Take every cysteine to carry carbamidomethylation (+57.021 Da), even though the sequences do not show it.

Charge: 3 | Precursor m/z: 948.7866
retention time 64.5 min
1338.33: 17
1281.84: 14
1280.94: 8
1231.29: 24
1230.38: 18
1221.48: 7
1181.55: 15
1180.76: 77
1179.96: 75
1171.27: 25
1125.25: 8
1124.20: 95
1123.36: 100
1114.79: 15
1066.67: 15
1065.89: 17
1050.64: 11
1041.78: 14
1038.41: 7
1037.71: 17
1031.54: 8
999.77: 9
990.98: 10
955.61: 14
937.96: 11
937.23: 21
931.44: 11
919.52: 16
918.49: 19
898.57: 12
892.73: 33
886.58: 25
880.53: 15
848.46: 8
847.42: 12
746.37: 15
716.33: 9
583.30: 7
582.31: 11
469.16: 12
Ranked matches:
#1 AVNTTLN[Deamidated]GGEQWM[Oxidation]HEGAIATGTVINDK (low)
#2 AVNTTLNGGEQ[Deamidated]WM[Oxidation]HEGAIATGTVINDK (very low)
Precursor neutral mass: 2843.338 Da
Peak labels (first sequence):
1123.36	y21^2
1179.96	y22^2
918.49	y9
1230.38	y23^2
1065.89	y20^2
746.37	y7
469.16	b5-18
898.57	b17-18^2
847.42	y8
582.31	b6-18
999.77	b19^2 or y18-18^2
1031.54	y10
1280.94	y24^2
848.46	y8+i

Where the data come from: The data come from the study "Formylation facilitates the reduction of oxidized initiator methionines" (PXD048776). organism=Escherichia coli. The study asks how formylation or acetylation of initiator methionines affects their oxidation and their enzymatic reduction by methionine sulfoxide reductases. These two runs appear to be in vitro assays of a formylated MobB N-terminal substrate reduced by MsrA or by MsrB. Sample conditions: method: C18 nanoLC, Orbitrap Fusion Lumos, positive mode, DDA CID. The protease here was trypsin. Fragmentation | CID. The fragment scans are low resolution (about ±0.5 m/z).